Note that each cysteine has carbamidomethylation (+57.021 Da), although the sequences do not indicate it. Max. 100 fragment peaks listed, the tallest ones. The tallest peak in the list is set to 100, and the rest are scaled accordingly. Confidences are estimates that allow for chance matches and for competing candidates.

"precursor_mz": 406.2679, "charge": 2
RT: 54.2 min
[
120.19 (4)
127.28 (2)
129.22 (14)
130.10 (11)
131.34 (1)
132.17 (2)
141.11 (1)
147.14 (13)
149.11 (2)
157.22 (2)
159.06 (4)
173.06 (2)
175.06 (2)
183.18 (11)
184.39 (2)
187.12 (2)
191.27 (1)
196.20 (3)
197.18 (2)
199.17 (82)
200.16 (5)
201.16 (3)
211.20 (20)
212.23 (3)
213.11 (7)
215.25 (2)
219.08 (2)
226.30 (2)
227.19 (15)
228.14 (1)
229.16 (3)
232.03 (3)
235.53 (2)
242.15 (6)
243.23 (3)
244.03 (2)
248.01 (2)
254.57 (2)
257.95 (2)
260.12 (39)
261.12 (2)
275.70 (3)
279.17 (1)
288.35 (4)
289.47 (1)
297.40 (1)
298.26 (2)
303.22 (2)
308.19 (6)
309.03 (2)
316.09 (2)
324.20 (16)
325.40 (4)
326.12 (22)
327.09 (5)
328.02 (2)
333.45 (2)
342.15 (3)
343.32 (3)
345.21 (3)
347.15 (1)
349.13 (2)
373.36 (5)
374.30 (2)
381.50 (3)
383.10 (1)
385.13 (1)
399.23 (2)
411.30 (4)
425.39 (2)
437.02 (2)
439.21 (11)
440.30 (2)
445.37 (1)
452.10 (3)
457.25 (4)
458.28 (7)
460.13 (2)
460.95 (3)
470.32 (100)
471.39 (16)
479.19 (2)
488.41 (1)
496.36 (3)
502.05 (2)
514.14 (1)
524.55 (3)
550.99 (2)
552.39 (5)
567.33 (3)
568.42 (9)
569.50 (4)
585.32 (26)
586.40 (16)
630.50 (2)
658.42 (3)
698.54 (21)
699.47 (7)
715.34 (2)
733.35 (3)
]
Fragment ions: 147.14 is y1 | 260.12 is y2 | 373.36 is y3 | 470.32 is y4 | 585.32 is y5 | 698.54 is y6 | 227.19 is b2 | 342.15 is b3 | 439.21 is b4 | 552.39 is b5 | 242.15 is y2-18 | 567.33 is y5-18 | 568.42 is y5-17 | 324.20 is b3-18 | 199.17 is a2 | 411.30 is a4 | 374.30 is y3 isotope | 440.30 is b4 isotope | 471.39 is y4 isotope | 569.50 is y5-17 isotope | 699.47 is y6 isotope
First choice: ILDPILK, probability 0.99
Explained intensity: 58%
Backbone bonds with an ion: 6 of 6
Taxon: Methylorubrum extorquens
Precursor neutral mass: 810.521 Da

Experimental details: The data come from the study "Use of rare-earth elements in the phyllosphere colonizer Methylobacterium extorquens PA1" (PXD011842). The sample is from Methylorubrum extorquens PA1. Sample conditions: strain: PA1; material: bacterial cells. The digest was prepared with trypsin. The peptide ions were fragmented by HCD; the mass spectrometer was Orbitrap Fusion. Low-resolution MS/MS; allow 0.5 m/z on fragment masses.